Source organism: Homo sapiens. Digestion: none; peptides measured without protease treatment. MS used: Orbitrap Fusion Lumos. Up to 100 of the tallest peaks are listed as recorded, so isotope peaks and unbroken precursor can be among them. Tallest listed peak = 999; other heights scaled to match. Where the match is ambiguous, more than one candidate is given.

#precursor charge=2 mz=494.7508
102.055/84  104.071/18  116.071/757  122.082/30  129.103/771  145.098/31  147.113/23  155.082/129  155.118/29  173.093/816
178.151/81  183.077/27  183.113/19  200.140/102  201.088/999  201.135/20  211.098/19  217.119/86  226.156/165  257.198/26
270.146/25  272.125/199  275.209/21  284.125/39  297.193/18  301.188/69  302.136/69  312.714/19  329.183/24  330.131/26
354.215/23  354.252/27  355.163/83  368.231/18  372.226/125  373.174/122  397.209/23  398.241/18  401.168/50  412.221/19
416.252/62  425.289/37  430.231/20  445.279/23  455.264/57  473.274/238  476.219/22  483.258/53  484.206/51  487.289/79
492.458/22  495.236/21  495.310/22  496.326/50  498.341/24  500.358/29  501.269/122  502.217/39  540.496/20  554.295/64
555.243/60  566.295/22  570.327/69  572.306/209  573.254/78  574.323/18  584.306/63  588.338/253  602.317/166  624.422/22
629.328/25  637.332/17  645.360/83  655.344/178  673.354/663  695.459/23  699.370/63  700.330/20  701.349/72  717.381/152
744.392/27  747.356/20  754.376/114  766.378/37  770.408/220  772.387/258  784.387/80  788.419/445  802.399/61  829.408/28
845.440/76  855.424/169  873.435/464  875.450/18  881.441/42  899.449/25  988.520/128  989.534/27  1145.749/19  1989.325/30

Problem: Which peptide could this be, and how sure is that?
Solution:
1. AEAETAKATP 99%

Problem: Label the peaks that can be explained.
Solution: [(102.055, "E immonium"), (116.071, "y1"), (173.093, "a2"), (183.077, "b2-H2O"), (200.140, "int. AK"), (201.088, "b2"), (217.119, "y2"), (270.146, "y3-H2O"), (272.125, "b3"), (284.125, "int. AET-H2O"), (301.188, "int. TAK"), (302.136, "int. AET"), (330.131, "int. EAE"), (372.226, "int. TAKA"), (373.174, "a4"), (398.241, "y4-H2O"), (401.168, "b4"), (416.252, "y4"), (430.231, "int. ETAK"), (484.206, "b5-H2O"), (487.289, "y5"), (502.217, "b5"), (555.243, "b6-H2O"), (570.327, "y6-H2O"), (573.254, "b6"), (588.338, "y6"), (673.354, "a7"), (699.370, "y7-H2O"), (701.349, "b7"), (717.381, "y7"), (744.392, "a8"), (754.376, "b8-H2O"), (770.408, "y8-H2O"), (772.387, "b8"), (788.419, "y8"), (845.440, "a9"), (855.424, "b9-H2O"), (873.435, "b9"), (899.449, "y9-H2O")]

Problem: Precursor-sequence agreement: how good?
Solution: m/z (calc) = 494.7509; error = -0.2 ppm.